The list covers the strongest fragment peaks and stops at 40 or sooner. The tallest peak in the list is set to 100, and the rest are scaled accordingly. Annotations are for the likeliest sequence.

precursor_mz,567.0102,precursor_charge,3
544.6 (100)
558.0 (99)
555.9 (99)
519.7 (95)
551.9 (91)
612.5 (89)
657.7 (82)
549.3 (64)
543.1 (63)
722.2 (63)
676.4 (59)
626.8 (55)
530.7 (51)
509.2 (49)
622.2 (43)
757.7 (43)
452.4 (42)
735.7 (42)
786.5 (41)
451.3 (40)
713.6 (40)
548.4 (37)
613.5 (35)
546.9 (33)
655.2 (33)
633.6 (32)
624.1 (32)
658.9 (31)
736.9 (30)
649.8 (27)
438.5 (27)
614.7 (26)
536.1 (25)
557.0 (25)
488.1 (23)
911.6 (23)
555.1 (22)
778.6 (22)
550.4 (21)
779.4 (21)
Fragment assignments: 612.5 [y6+], 911.6 [y9+], 626.8 [y12++], 757.7 [y14++], 452.4 [b7++], 488.1 [b8++], 544.6 [b9++], 649.8 [b11++], 613.5 [y6+ isotope]
Best hit: K(cam)FDIKVDAIPLLAAK
Certainty: toss-up
Could also be: (cam)-KFDIKVDAIPLLAAK (long shot); KFDIK(cam)VDAIPLLAAK (long shot); KFD(cam)IKVDAIPLLAAK (long shot)
Localization is not certain.
From protein: Nebulin (Neb, A0A571BF58)

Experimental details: The biological material was derived from Mus musculus. Sample details: strain: C57BL/6J; material: soleus muscle; treatment: hindlimb unloading. The protease here was trypsin. Acquired on LTQ Orbitrap Elite. Low-resolution MS/MS; allow 0.5 m/z on fragment masses.